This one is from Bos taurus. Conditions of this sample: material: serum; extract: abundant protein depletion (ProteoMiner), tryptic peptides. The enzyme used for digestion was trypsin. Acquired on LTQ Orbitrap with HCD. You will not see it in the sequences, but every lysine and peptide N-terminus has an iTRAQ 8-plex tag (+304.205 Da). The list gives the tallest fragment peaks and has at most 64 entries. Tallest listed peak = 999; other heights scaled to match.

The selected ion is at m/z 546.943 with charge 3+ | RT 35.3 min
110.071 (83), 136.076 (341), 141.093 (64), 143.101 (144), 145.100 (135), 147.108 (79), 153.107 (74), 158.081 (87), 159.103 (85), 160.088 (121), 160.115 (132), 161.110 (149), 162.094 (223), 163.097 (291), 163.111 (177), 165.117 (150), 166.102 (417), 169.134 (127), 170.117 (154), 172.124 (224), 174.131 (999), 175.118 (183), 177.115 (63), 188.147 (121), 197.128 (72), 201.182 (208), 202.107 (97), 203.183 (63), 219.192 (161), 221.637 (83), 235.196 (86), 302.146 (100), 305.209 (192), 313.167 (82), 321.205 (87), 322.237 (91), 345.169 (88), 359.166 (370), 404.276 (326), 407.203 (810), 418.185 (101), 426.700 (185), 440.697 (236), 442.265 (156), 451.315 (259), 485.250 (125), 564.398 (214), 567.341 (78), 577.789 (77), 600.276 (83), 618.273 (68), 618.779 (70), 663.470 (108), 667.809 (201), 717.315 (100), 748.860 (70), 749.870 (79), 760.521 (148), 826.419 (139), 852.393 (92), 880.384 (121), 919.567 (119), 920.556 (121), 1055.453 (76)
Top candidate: VYSGDGRDFYR
Probability: 0.99
Alternative assignments: none
Modifications: only the fixed ones
Theoretical neutral mass: 1637.8105 Da
Bonds covered: 6 of 10
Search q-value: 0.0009
From protein: Complement component C7 (C7, Q29RQ1)
Residues: 168-178
Observed mass: 1637.807 Da
Fragment matches:
110.071 83 ?
136.076 341 imm(Y)
141.093 64 ?
143.101 144 ?
145.100 135 ?
147.108 79 ?
153.107 74 ?
158.081 87 ?
159.103 85 ?
160.088 121 ?
160.115 132 ?
161.110 149 ?
162.094 223 ?
163.097 291 ?
163.111 177 ?
165.117 150 ?
166.102 417 ?
169.134 127 ?
170.117 154 ?
172.124 224 ?
174.131 999 ?
175.118 183 y1
177.115 63 ?
188.147 121 ?
197.128 72 ?
201.182 208 ?
202.107 97 ?
203.183 63 ?
219.192 161 ?
221.637 83 ?
235.196 86 ?
302.146 100 ?
305.209 192 cleaved tag
313.167 82 ?
321.205 87 ?
322.237 91 ?
345.169 88 ?
359.166 370 ?
404.276 326 b1
407.203 810 y6++
418.185 101 ?
426.700 185 ?
440.697 236 ?
442.265 156 ?
451.315 259 ?
485.250 125 y3
564.398 214 ?
567.341 78 b2
577.789 77 b8++
600.276 83 y4
618.273 68 y10++
618.779 70 y10++ M+1
663.470 108 ?
667.809 201 ?
717.315 100 ?
748.860 70 ?
749.870 79 ?
760.521 148 ?
826.419 139 b5
852.393 92 ?
880.384 121 ?
919.567 119 ?
920.556 121 ?
1055.453 76 y9-NH3